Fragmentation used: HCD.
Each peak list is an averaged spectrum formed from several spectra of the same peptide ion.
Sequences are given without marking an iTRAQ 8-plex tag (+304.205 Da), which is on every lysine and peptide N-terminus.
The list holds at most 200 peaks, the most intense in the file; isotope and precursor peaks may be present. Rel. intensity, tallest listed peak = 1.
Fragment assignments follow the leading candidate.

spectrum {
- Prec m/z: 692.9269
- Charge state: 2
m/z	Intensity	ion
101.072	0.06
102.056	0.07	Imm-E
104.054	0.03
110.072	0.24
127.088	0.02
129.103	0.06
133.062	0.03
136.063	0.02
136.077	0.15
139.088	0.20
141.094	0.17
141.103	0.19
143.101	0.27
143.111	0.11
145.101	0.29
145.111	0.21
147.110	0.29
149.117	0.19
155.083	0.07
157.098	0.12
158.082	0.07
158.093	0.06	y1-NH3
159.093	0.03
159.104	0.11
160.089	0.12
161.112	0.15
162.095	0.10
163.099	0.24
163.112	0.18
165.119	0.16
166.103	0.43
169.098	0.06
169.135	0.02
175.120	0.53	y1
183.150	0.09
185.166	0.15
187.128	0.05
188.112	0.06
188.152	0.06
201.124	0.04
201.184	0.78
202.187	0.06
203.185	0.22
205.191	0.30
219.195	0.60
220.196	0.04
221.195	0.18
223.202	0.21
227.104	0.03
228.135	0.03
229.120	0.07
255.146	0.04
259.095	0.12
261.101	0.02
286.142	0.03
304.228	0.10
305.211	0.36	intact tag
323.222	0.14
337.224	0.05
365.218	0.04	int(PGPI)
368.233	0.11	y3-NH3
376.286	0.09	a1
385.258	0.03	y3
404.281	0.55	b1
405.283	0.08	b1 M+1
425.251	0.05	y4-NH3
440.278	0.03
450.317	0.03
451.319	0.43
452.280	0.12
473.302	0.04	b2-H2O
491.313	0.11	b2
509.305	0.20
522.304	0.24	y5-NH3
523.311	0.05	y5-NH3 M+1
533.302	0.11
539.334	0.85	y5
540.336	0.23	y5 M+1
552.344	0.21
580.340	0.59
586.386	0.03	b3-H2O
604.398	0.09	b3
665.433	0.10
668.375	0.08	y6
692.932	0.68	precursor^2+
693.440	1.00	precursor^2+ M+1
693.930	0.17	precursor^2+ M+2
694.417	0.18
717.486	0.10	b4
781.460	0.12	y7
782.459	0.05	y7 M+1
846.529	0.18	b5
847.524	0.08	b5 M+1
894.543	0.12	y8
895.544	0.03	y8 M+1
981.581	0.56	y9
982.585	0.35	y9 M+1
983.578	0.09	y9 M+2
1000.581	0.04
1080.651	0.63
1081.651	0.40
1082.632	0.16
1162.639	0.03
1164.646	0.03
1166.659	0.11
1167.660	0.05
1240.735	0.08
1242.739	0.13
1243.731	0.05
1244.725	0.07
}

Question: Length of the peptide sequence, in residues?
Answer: Residues: 10.

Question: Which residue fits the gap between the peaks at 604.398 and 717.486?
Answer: The gap equals 113.088 and corresponds to leucine or isoleucine (L/I), which has a residue mass of 113.084.

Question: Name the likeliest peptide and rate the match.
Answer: VSLIEPGPIR
How sure: 0.99

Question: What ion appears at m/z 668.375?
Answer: At m/z 668.375 the ion is y6, which denotes the last 6 residues (EPGPIR), charge 1+.

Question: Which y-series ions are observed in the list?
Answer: y1, y3, y5, y6, y7, y8 and y9.

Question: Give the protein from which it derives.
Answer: Uncharacterized oxidoreductase YbbO (ybbO, P0AFP4), residues 184 to 193.

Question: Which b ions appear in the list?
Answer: b1, b2, b3, b4 and b5.